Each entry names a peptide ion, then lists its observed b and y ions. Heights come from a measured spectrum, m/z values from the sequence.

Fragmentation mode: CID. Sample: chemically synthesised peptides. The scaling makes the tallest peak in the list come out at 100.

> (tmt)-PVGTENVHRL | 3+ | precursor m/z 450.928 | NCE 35
132.102; 1 [y1]
262.669; 13 [y4^2]
288.203; 16 [y2]
319.690; 32 [y5^2]
327.223; 2 [b1]
384.212; 18 [y6^2]
425.262; 100 [y3]
426.291; 71 [b2]
483.313; 18 [b3]
512.780; 4 [y9^2]
524.330; 24 [y4]
532.290; 25 [b8^2]
584.361; 24 [b4]
610.341; 14 [b9^2]
638.373; 27 [y5]
713.403; 23 [b5]
767.416; 4 [y6]
827.446; 26 [b6]
926.514; 6 [b7]

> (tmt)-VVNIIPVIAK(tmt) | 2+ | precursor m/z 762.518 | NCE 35
329.239; 14 [b1]
376.276; 29 [y1]
378.763; 2 [y5^2]
428.307; 17 [b2]
435.305; 3 [y6^2]
447.313; 20 [y2]
491.847; 2 [y7^2]
542.350; 36 [b3]
560.397; 11 [y3]
598.402; 4 [y9^2]
655.434; 74 [b4]
659.465; 8 [y4]
756.518; 100 [y5]
768.518; 25 [b5]
865.571; 7 [b6]
869.602; 35 [y6]
964.639; 7 [b7]
982.686; 54 [y7]
1077.723; 10 [b8]
1096.729; 23 [y8]
1148.760; 7 [b9]
1195.798; 21 [y9]

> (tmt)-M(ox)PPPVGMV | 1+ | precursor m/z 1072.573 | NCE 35
377.206; 3 [b1]
502.269; 4 [y5]
571.311; 3 [b3]
599.322; 12 [y6]
696.375; 100 [y7]
767.432; 4 [b5]
824.454; 3 [b6]
955.494; 16 [b7]

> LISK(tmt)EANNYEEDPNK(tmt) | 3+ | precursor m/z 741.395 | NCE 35
294.189; 10 [y3^2]
351.703; 2 [y4^2]
376.276; 8 [y1]
490.319; 7 [y2]
493.298; 2 [b7^2]
550.319; 3 [b8^2]
562.277; 4 [y7^2]
587.371; 100 [y3]
619.299; 2 [y8^2]
631.851; 13 [b9^2]
671.465; 5 [b4]
676.320; 4 [y9^2]
696.372; 14 [b10^2]
702.398; 28 [y4]
711.839; 4 [y10^2]
760.893; 10 [b11^2]
776.360; 1 [y11^2]
800.508; 8 [b5]
818.407; 71 [b12^2]
831.441; 26 [y5]
866.933; 2 [b13^2]
871.545; 8 [b6]
923.955; 1 [b14^2]
954.989; 1 [y12^2]
960.484; 20 [y6]
985.588; 7 [b7]
998.505; 5 [y13^2]
1099.631; 5 [b8]
1123.547; 4 [y7]
1237.590; 1 [y8]
1262.694; 3 [b9]
1635.806; 3 [b12]

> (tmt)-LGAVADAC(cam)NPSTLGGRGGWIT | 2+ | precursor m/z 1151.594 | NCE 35
343.254; 7 [b1]
400.276; 12 [b2]
471.313; 25 [b3]
476.250; 1 [y4]
570.381; 25 [b4]
601.320; 1 [y12^2]
641.418; 16 [b5]
658.341; 4 [y13^2]
689.373; 4 [y6]
738.357; 2 [y14^2]
746.394; 5 [y7]
756.445; 100 [b6]
773.875; 3 [y15^2]
803.416; 24 [y8]
827.482; 15 [b7]
831.389; 2 [y16^2]
866.907; 4 [y17^2]
885.462; 16 [b16^2]
913.973; 5 [b17^2]
916.500; 17 [y9]
942.483; 12 [b18^2]
951.960; 5 [y19^2]
980.471; 3 [y20^2]
987.513; 16 [b8]
1017.548; 13 [y10]
1035.523; 30 [b19^2]
1092.065; 84 [b20^2]
1101.556; 52 [b9]
1104.580; 9 [y11]
1198.609; 5 [b10]
1201.632; 41 [y12]
1285.641; 5 [b11]
1315.675; 14 [y13]
1386.688; 6 [b12]
1475.706; 11 [y14]
1499.773; 9 [b13]
1546.743; 87 [y15]
1556.794; 3 [b14]
1613.815; 4 [b15]
1661.770; 13 [y16]
1732.807; 18 [y17]
1831.876; 6 [y18]
1902.913; 2 [y19]
1959.934; 12 [y20]

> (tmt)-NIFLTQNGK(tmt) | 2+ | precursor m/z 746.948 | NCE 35
344.213; 60 [b1]
376.276; 11 [y1]
433.297; 27 [y2]
457.297; 65 [b2]
547.340; 40 [y3]
575.345; 1 [y8^2]
604.366; 72 [b3]
675.399; 36 [y4]
717.450; 66 [b4]
776.446; 90 [y5]
818.497; 28 [b5]
889.530; 65 [y6]
946.556; 19 [b6]
1036.599; 100 [y7]
1060.599; 18 [b7]
1117.620; 5 [b8]
1149.683; 28 [y8]

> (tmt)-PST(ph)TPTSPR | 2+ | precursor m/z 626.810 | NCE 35
230.629; 1 [y4^2]
272.172; 9 [y2]
329.680; 1 [y6^2]
359.204; 6 [y3]
414.255; 6 [b2]
460.251; 3 [y4]
463.703; 3 [y8^2]
557.304; 46 [y5]
595.269; 48 [b3]
658.352; 100 [y6]
696.317; 3 [b4]
793.369; 2 [b5]
894.417; 3 [b6]
926.398; 3 [y8]
981.449; 3 [b7]
1078.502; 3 [b8]

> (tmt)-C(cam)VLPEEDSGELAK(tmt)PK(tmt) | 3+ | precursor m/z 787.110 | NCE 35
376.276; 23 [y1]
390.201; 21 [b1]
415.797; 11 [y3^2]
451.315; 9 [y4^2]
473.328; 97 [y2]
489.269; 37 [b2]
507.857; 23 [y5^2]
572.379; 21 [y6^2]
600.889; 13 [y7^2]
602.353; 76 [b3]
644.405; 67 [y8^2]
699.406; 6 [b4]
701.919; 21 [y9^2]
766.440; 26 [y10^2]
828.449; 16 [b5]
830.586; 19 [y3]
879.488; 61 [y12^2]
901.624; 20 [y4]
936.030; 29 [y13^2]
944.000; 100 [b13^2]
957.491; 13 [b6]
985.564; 24 [y14^2]
992.527; 9 [b14^2]
1014.708; 10 [y5]
1072.518; 37 [b7]
1143.750; 3 [y6]
1159.550; 4 [b8]
1200.772; 3 [y7]
1216.572; 4 [b9]
1287.804; 4 [y8]
1345.614; 14 [b10]
1402.831; 3 [y9]
1458.698; 4 [b11]
1529.735; 4 [b12]
1757.969; 1 [y12]

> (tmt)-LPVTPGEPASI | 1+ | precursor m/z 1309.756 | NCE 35
387.224; 3 [y4]
440.307; 2 [b2]
539.375; 21 [b3]
640.423; 56 [b4]
670.341; 48 [y7]
771.388; 20 [y8]
794.497; 6 [b6]
923.540; 100 [b7]
967.509; 57 [y10]
1020.593; 2 [b8]
1091.630; 17 [b9]
1178.662; 16 [b10]

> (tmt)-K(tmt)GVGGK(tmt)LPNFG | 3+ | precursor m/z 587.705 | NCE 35
294.218; 8 [b1^2]
322.728; 18 [b2^2]
372.263; 31 [b3^2]
400.773; 13 [b4^2]
429.284; 8 [b5^2]
434.203; 82 [y4]
481.287; 15 [y7^2]
509.798; 5 [y8^2]
547.287; 10 [y5]
559.332; 10 [y9^2]
607.913; 56 [b6^2]
644.450; 5 [b2]
664.455; 100 [b7^2]
743.518; 10 [b3]
770.003; 26 [b9^2]
800.539; 3 [b4]
961.567; 5 [y7]
1018.588; 31 [y8]
1174.678; 8 [y10]